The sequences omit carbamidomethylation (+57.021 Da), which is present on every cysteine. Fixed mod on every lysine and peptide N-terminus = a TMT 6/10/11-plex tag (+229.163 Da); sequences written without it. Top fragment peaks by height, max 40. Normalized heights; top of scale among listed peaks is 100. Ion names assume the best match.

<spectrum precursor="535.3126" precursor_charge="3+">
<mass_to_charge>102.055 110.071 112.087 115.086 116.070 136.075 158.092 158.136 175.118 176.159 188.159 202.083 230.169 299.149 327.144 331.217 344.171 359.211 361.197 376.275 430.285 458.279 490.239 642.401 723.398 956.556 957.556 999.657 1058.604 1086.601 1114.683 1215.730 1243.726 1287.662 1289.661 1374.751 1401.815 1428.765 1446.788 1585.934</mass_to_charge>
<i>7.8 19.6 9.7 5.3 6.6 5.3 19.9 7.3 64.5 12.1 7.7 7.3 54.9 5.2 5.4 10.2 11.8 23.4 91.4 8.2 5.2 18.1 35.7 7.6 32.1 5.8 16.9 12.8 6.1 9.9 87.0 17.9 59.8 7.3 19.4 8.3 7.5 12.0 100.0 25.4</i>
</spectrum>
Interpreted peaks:
y(1) +R	175.118
y(2) +W	361.197
y(3) +E	490.239
b(1) +E	359.211
b(2) +V	458.279
b(4) +AI	642.401
b(5) +K	999.657
b(6) +D	1114.683
b(7) +E	1243.726
y(1)-NH3	158.092
y(2)-NH3	344.171
a(1)	331.217
a(2)	430.285
a(7)	1215.730
imm(E)	102.055
imm(R-NH3)	112.087
cleaved tag	230.169
Proposed peptide: EVAIKDEWR
Probability: 0.99
Mods: only the fixed ones | Theoretical neutral mass: 1602.9135 Da | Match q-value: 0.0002 | Protein match: Surfeit locus protein 2 (NEMVEDRAFT_v1g241645, A7RYV9) | Species: Nematostella vectensis | Measured neutral mass: 1602.916 Da

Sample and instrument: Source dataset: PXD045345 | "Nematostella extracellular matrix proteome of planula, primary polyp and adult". The sample is from Nematostella vectensis. Conditions of this sample: material: decellularized mesoglea (extracellular matrix). Peptides were generated by digestion with trypsin. Instrument: Q Exactive.